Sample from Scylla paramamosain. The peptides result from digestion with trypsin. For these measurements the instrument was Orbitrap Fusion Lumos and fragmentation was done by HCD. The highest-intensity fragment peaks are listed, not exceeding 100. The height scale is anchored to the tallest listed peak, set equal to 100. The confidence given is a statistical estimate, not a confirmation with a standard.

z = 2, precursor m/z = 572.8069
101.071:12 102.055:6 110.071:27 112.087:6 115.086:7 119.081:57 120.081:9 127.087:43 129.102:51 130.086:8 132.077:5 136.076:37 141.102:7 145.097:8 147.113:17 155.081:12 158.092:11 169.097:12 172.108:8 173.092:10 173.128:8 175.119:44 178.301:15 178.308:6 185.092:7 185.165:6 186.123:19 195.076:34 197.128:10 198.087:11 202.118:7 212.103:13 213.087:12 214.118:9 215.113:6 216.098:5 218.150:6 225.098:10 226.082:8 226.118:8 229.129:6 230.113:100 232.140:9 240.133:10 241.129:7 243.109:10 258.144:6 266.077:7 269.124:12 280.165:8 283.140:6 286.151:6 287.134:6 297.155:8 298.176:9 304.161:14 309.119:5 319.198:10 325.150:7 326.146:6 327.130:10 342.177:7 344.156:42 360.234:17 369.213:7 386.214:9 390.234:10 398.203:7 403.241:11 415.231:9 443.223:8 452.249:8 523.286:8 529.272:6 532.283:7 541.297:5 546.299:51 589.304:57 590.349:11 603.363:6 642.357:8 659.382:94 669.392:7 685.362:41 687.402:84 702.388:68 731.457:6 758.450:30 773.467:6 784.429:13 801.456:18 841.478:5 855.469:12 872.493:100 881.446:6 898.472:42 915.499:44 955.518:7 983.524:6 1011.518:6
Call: TQNVLGEK(carb)GR, probability 85%; something else, probability 15%
PTMs: carbamylation on K8 | Chemical formula: C46H81N17O17 | Intensity explained: 36% | Backbone bonds with an ion: 8 of 9 | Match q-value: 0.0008 | Protein: 40S ribosomal protein S3 (O3P69_017014, A0AAW0TU93) | Taxon: Scylla paramamosain | Residues whose order the peaks leave open: T1-Q2
Fragment ions: 101.071: imm(Q), 102.055: imm(E), 112.087: imm(R-NH3), 158.092: y(1)-NH3, 175.119: y(1), 202.118: a(2), 212.103: b(2)-H2O, 213.087: b(2)-NH3, 215.113: y(2)-NH3, 230.113: b(2), 232.140: y(2), 286.151: y(5)-H2O^2, 326.146: b(3)-H2O, 327.130: b(3)-NH3, 342.177: int(QNV), 344.156: b(3), 386.214: y(3)-NH3, 403.241: y(3), 415.231: a(4), 443.223: b(4), 532.283: y(4), 589.304: y(5), 685.362: y(6)-NH3, 702.388: y(6), 784.429: y(7)-NH3, 801.456: y(7), 898.472: y(8)-NH3, 915.499: y(8)